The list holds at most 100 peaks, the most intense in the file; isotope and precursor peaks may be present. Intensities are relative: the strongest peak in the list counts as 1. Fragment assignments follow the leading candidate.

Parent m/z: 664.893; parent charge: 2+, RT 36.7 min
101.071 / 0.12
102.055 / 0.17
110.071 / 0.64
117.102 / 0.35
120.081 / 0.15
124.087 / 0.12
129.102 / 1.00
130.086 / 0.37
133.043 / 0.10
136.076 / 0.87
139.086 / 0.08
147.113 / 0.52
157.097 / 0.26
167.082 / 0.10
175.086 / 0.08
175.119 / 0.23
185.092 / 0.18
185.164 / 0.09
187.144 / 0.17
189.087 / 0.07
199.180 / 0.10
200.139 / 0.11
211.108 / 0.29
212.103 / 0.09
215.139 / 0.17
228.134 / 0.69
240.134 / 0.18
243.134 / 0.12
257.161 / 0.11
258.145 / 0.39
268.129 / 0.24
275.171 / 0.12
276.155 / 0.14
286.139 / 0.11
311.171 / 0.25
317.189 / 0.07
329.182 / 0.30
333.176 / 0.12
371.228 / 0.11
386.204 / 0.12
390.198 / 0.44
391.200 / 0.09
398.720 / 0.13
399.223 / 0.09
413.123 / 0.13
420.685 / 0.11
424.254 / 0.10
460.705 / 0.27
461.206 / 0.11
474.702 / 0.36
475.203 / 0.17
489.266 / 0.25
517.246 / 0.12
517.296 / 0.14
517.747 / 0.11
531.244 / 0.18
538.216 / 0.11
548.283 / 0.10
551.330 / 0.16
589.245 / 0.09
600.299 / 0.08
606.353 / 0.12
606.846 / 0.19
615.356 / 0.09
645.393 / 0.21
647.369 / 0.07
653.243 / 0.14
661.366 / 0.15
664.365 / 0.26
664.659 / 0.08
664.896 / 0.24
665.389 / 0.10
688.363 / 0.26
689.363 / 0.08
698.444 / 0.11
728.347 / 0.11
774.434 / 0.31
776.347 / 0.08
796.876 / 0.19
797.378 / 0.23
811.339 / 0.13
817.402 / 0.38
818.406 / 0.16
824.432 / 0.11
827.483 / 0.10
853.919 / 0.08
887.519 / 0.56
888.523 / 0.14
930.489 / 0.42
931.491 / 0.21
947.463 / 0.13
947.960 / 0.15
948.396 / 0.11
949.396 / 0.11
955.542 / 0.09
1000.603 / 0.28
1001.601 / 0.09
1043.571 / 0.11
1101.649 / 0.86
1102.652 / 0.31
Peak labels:
147.113,y1 +K
275.171,y2 +Q
517.296,y4 +LE
645.393,y5 +K
774.434,y6 +E
887.519,y7 +L
1000.603,y8 +I
1101.649,y9 +T
551.330,y9^2
615.356,y10^2 +Q
228.134,b2 +VQ
329.182,b3 +T
129.102,y1-H2O
130.086,y1-NH3
257.161,y2-H2O
258.145,y2-NH3
386.204,y3-H2O
606.353,y10-H2O^2
606.846,y10-NH3^2
211.108,b2-NH3
311.171,b3-H2O
424.254,b4-H2O
200.139,a2
664.896,prec^2
371.228,LEK internal
101.071,immonium Q
102.055,immonium E
888.523,y7 isotope
1001.601,y8 isotope
1102.652,y9 isotope
Putative IDs: {"VQTILEKLEQK": "secure"}
Molecular formula: C59H105N15O19 | Calculated mass: 1327.7711 Da | Explained intensity: 41% | Cleavages seen: 9 of 10 | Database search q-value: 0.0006 | Source protein: BAG family molecular chaperone regulator 3 (BAG3, O95817) | Stretches of unproven order: L8-E9

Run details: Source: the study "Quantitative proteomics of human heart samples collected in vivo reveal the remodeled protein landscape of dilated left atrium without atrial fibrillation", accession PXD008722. The material is from Homo sapiens. Sample conditions: material: right atrium biopsy; clinical group: mitral valve regurgitation; fraction: 11. Proteins were proteolysed with trypsin. Spectra were acquired by HCD fragmentation; the instrument was Q Exactive.